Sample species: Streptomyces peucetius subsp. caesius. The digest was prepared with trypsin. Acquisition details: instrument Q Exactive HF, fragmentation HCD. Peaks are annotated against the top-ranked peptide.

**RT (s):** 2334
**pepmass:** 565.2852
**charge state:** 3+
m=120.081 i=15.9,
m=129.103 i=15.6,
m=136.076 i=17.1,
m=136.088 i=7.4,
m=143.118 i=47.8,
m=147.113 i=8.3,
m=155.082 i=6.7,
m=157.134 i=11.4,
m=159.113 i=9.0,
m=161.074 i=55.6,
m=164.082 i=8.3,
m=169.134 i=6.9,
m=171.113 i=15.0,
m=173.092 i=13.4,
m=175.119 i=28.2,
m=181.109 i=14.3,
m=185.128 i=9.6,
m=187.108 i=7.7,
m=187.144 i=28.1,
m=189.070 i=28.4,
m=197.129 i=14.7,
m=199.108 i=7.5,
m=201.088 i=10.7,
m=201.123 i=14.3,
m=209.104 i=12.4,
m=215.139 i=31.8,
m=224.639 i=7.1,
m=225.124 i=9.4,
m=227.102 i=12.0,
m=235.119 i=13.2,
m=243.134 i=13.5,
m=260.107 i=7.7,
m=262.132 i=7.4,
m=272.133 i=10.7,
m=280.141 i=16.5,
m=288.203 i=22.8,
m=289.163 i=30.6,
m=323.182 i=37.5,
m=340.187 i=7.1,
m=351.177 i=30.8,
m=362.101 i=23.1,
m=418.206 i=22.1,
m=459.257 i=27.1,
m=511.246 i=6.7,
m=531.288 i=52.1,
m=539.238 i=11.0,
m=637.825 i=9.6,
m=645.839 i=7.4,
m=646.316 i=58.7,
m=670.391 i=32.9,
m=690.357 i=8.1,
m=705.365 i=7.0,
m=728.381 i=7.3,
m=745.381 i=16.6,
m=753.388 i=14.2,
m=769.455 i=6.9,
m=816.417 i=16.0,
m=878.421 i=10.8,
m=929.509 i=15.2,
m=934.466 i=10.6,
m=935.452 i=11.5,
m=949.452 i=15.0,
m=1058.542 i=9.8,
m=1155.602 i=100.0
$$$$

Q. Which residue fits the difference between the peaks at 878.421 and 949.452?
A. The step is 71.031; alanine (A) has residue mass 71.037 and matches it.

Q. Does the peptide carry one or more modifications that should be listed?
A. No.

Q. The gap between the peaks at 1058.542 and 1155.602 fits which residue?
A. The gap equals 97.060 and corresponds to proline (P), which has a residue mass of 97.053.

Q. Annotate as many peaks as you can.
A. 1155.602 is y10+, 646.316 is y5+, 161.074 is a2+, 531.288 is y4+, 143.118 is internal AV-CO, 215.139 is internal EL-CO, 351.177 is internal AAAH, 289.163 is y2+, 189.070 is b2+, 175.119 is y1+, 418.206 is y3+, 745.381 is y6+, 280.141 is internal AAH, 816.417 is y7+, 929.509 is y8+, 949.452 is b10+, 171.113 is internal AV, 181.109 is internal AH-CO, 753.388 is y14++, 243.134 is internal EL, 235.119 is internal HP, 209.104 is internal AH, 227.102 is internal PE, 157.134 is internal LA-CO, 539.238 is b6+, 878.421 is b9+, 272.133 is y2-NH3+, 1058.542 is y9+, 185.128 is internal LA, 637.825 is y11-H2O++, 225.124 is internal EL-H2O, 260.107 is b3+, 199.108 is internal PE-CO, 340.187 is internal PEL, 511.246 is a6+

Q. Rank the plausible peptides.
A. GMAAAHPELAVDIENR
Est. probability: 99%

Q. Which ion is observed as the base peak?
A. The peak at m/z 1155.602 is assigned to y10+, which represents the last 10 residues (PELAVDIENR), charge 1+.